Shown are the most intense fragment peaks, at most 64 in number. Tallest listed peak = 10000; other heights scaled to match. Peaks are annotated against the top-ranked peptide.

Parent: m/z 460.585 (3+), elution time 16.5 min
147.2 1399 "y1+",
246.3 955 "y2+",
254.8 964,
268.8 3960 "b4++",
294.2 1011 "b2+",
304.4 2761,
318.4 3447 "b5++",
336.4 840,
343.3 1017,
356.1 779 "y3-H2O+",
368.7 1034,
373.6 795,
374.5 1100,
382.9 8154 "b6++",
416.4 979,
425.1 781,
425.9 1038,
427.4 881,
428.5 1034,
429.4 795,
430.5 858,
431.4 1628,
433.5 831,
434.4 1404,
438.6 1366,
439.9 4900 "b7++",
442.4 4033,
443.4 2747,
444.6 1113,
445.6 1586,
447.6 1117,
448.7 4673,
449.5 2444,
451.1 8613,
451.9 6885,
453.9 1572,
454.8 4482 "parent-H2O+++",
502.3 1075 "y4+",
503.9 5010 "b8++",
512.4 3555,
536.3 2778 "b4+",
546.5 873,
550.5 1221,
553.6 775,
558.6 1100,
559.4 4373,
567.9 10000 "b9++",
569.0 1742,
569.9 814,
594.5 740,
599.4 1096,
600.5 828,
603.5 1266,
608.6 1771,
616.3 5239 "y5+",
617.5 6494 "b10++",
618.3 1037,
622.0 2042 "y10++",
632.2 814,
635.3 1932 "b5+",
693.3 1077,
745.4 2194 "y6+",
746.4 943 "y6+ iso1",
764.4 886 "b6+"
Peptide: HRLEVENQQVK - 0.99
Formula: C58H98N20O19; Monoisotopic mass: 1378.7317 Da; Explained intensity: 46%; Cleavages seen: 9 of 10; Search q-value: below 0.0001; Order not shown by the fragments: L3-E4

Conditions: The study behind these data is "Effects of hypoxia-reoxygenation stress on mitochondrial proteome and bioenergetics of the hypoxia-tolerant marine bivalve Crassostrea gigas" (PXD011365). Species sampled: Magallana gigas. The sample: material: gill mitochondria; extract: phosphoprotein-enriched mitochondrial proteins. For digestion, trypsin was used. Fragmented using CID. MS2 resolution: low (0.5 m/z tolerance).